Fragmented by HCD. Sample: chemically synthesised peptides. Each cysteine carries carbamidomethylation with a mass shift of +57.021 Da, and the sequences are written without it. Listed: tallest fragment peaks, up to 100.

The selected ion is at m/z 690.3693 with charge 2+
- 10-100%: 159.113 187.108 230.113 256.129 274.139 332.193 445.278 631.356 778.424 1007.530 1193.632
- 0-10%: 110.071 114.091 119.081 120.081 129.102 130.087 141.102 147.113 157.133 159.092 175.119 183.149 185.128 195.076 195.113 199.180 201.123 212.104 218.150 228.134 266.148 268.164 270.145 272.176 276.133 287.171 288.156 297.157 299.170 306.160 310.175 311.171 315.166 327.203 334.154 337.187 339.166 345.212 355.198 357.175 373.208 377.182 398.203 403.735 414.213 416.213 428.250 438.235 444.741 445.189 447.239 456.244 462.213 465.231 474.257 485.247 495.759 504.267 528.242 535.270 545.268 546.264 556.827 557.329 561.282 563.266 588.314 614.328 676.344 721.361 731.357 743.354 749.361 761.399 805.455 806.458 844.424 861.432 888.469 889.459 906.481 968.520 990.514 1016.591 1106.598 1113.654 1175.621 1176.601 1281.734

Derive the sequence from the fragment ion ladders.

The neutral mass calculated from the precursor m/z 690.3693 and charge 2+ is 1378.724 Da.

y ladder from the C-terminus, baseline water + proton = 19.018:
y1 147.113: +128.095 = K
y2 218.150: +71.037 = A
y3 332.193: +114.043 = N
y4 445.278: +113.085 = L/I
y5 631.356: +186.078 = W
y6 778.424: +147.068 = F
y7 906.481: +128.057 = Q
y8 1007.530: +101.049 = T
y9 1106.598: +99.068 = V
y10 1193.632: +87.034 = S
Final y -> MH+: 186.10 = perhaps S + V (order unknown)

The b series goes from the N-terminus, and its starting value is a proton (1.007):
b2 187.108: +186.101 = perhaps S + V (order unknown)
b3 274.139: +87.031 = S
b4 373.208: +99.069 = V
b5 474.257: +101.049 = T

Partial sequence: (186.101 Da)SVTQFWLNAK. L = Leu or Ile.

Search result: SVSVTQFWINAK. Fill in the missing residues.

186.101: SV, 186.100 by calculation
Peptide mass: 1378.725 Da (calculated).

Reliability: 0.99
Fragment annotation: 159.113 a2, 187.108 b2, 256.129 b3-H2O, 1007.530 y8, 332.193 y3, 778.424 y6, 631.356 y5, 445.278 y4, 274.139 b3, 1193.632 y10, 230.113 int. TQ, 906.481 y7, 355.198 b4-H2O, 218.150 y2, 377.182 int. TQF, 315.166 y3-NH3, 334.154 int. FW, 889.459 y7-NH3, 288.156 int. SVT, 147.113 y1, 1106.598 y9, 270.145 int. SVT-H2O, 129.102 y1-H2O, 462.213 int. QFW, 201.123 y2-NH3, 159.092 imm(W), 428.250 y4-NH3, 614.328 y5-NH3, 588.314 y10-H2O 2+, 414.213 int. WIN, 456.244 b5-H2O, 228.134 int. IN, 1176.601 y10-NH3, 474.257 b5, 447.239 int. FWI, 130.087 y1-NH3, 120.081 imm(F), 299.170 int. INA, 276.133 int. QF, 416.213 int. SVTQ, 485.247 int. WINA, 345.212 a4, 212.104 int. TQ-H2O, 495.759 y8-NH3 2+, 306.160 int. FW-CO, 561.282 int. FWIN, 504.267 y8 2+, 1175.621 y10-H2O, 373.208 b4, 761.399 y6-NH3